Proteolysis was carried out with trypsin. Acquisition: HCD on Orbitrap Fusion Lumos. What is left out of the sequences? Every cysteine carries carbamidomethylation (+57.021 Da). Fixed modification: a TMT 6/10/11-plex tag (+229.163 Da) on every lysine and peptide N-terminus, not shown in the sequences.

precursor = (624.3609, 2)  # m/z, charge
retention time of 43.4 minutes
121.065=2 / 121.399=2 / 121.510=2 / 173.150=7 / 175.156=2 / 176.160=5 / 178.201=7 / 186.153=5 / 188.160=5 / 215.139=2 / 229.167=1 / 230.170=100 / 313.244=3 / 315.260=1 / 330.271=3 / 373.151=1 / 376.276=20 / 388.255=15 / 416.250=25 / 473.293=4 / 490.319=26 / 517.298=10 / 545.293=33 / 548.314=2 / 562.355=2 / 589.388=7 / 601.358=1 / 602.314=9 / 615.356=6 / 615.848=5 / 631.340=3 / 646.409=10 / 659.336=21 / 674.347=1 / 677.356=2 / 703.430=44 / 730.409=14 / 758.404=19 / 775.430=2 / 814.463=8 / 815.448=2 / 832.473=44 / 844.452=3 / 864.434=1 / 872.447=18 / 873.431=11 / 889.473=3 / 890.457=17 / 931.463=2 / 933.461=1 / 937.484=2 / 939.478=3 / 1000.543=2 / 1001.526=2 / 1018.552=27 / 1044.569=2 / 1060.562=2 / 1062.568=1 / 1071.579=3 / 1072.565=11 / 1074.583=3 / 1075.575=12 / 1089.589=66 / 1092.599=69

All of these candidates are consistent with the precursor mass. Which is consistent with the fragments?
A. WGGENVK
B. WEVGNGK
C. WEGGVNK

WEGGVNK, choice C.

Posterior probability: 99%
Ion assignments: intact tag (230.17) | y1 (376.28) | a1 (388.26) | b1 (416.25) | y2-NH3 (473.29) | y2 (490.32) | a2 (517.30) | b2 (545.29) | y3 (589.39) | b3 (602.31) | precursor-H2O^2 (615.36) | precursor-NH3^2 (615.85) | a4 (631.34) | y4 (646.41) | b4 (659.34) | y5 (703.43) | a5 (730.41) | b5 (758.40) | y6-H2O (814.46) | y6-NH3 (815.45) | y6 (832.47) | a6 (844.45) | b6 (872.45)